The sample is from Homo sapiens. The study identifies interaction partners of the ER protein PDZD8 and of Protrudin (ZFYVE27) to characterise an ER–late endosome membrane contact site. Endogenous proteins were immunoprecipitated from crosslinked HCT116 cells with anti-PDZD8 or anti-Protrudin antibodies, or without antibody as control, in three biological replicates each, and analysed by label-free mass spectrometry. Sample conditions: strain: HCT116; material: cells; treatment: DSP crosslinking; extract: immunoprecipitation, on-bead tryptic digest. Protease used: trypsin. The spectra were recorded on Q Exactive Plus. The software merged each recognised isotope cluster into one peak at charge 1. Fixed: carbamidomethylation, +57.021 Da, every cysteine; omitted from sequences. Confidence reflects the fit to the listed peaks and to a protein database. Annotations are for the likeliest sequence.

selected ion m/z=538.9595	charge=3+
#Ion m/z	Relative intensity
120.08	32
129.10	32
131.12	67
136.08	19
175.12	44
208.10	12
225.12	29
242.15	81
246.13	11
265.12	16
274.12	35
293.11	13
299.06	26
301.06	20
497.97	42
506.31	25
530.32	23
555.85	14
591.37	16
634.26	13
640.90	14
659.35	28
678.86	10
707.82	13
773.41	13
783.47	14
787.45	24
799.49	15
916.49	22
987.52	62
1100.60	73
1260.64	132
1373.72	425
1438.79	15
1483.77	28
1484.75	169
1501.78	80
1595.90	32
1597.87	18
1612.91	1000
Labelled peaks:
y11	1373.72
y12-NH3	1484.75
y10	1260.64
b2	242.15
y12	1501.78
y9	1100.60
y8	987.52
y1	175.12
internal-LC	274.12
b2-NH3	225.12
y12-H2O	1483.77
y5	659.35
y6	787.45
y7	916.49
internal-LC-CO	246.13
Putative IDs:
  LQLCLAEKENLQR, confident, 99%
Modified residues: only the fixed ones
Formula: C68H119N21O22S
Theoretical neutral mass: 1613.8559 Da
Matched intensity: 45%
Backbone bonds with an ion: 9 of 12
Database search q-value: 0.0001
Measured neutral mass: 1613.857 Da